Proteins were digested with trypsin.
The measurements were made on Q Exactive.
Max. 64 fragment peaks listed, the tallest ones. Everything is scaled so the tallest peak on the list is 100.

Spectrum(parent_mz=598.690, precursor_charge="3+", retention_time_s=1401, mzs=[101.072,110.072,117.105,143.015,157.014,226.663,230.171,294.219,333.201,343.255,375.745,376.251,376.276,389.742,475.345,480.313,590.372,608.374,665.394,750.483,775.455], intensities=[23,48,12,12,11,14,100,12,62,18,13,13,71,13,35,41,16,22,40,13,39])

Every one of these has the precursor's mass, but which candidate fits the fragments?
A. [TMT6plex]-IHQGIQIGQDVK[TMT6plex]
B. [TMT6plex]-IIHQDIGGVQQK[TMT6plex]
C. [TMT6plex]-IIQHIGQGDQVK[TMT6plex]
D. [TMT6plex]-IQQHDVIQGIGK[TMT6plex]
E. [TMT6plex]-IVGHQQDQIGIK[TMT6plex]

A
Totals of matched b and y ions: 10 for A, 2 for B, 4 for C, 2 for D and 2 for E.

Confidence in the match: firm
Peaks accounted for: 101.072 Imm-Q, 110.072 Imm-H, 230.171 tag ion, 333.201 b4++, 343.255 b1, 376.276 y1, 389.742 b5++, 475.345 y2, 480.313 b2, 590.372 y3, 608.374 b3, 665.394 b4, 775.455 y5